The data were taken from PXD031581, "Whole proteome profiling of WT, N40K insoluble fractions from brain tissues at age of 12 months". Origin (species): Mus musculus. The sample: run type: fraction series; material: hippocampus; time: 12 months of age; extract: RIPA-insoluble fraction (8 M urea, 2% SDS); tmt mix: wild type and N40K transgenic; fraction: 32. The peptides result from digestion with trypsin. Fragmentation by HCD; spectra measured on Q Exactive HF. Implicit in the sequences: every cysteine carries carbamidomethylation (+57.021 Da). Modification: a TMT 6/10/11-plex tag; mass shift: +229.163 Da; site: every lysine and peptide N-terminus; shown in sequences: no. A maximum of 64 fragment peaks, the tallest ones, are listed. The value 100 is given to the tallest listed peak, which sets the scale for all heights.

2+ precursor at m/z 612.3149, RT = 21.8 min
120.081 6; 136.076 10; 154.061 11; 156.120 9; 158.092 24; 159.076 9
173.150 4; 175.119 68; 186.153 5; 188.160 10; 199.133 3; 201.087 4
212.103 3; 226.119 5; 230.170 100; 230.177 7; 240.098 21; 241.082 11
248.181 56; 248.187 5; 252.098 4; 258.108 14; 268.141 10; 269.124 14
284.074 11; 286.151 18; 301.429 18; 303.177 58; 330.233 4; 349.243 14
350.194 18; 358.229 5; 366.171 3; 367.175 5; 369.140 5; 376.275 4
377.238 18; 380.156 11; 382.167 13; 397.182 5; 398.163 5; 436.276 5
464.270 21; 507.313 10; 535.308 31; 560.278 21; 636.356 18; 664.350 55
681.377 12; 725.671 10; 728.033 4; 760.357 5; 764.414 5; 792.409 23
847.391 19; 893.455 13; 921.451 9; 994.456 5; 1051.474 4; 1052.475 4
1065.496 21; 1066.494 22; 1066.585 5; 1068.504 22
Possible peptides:
1. FSAEQEQR	99%
Modified residues: only the fixed ones
Formula: C49[13C]4H83N14[15N]O18
Calculated monoisotopic mass: 1222.6145 Da
Precursor error: +0.6 ppm
Bonds covered: 7 of 7
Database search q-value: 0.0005
Source protein: OTU domain-containing protein 7A (Otud7a, Q8R554)
Taxon: Mus musculus
Precursor neutral mass: 1222.615 Da
Fragment matches: F immonium (120.081), y1-17 (158.092), internal-SA (159.076), y1 (175.119), internal-AE (201.087), intact tag (230.170), internal-EQ-18 (240.098), internal-EQ (258.108), y2-17 (286.151), y2 (303.177), a1 (349.243), b1 (377.238), a2 (436.276), b2 (464.270), a3 (507.313), b3 (535.308), y4 (560.278), a4 (636.356), b4 (664.350), y6 (760.357), a5 (764.414), b5 (792.409), y7 (847.391), a6 (893.455), b6 (921.451)